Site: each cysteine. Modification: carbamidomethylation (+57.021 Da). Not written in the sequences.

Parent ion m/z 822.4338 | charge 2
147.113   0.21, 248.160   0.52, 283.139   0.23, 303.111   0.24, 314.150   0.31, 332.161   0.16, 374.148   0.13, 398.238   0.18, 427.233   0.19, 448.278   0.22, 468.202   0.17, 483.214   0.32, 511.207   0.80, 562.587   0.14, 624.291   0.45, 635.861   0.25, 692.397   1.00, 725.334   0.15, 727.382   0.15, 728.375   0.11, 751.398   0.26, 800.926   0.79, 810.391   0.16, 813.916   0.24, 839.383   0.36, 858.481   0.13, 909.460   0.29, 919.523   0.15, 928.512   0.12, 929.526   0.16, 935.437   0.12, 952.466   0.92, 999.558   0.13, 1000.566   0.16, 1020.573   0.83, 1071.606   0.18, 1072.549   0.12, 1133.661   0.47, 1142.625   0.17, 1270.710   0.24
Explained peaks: y(1) (147.113), y(2) (248.160), y(4) (448.278), y(6) (692.397), y(8) (919.523), y(9) (1020.573), y(10) (1133.661), y(11) (1270.710), y(11)²⁺ (635.861), y(13)²⁺ (751.398), b(2) (303.111), b(3) (374.148), b(4) (511.207), b(5) (624.291), b(6) (725.334), b(7) (839.383), b(8) (952.466), b(8)-NH3 (935.437), a(4) (483.214), precursor-NH3²⁺ (813.916), int. PFS-H2O (314.150), int. PFS (332.161)
Assignment: [Carbamyl]-VCAHITNIPFSITK 99%
Modified residues: carbamylation on the N-terminus | Calculated mass: 1642.8501 Da | Matched intensity: 70% | Bond coverage: 11 of 13 | Taxon: Homo sapiens | Residues the ladder does not order: P9-F10, S11-I12

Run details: The biological source of the sample is Homo sapiens. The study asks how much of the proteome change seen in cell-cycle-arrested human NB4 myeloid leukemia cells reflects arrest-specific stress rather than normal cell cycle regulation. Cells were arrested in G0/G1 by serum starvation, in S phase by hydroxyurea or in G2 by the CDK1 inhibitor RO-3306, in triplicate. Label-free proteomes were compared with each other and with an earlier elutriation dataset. The sample: strain: NB4; material: cells; medium: RPMI-1640; method: label-free nanoLC-MS/MS, Q Exactive, Top10 HCD. The protease here was trypsin. The fragments were produced by HCD.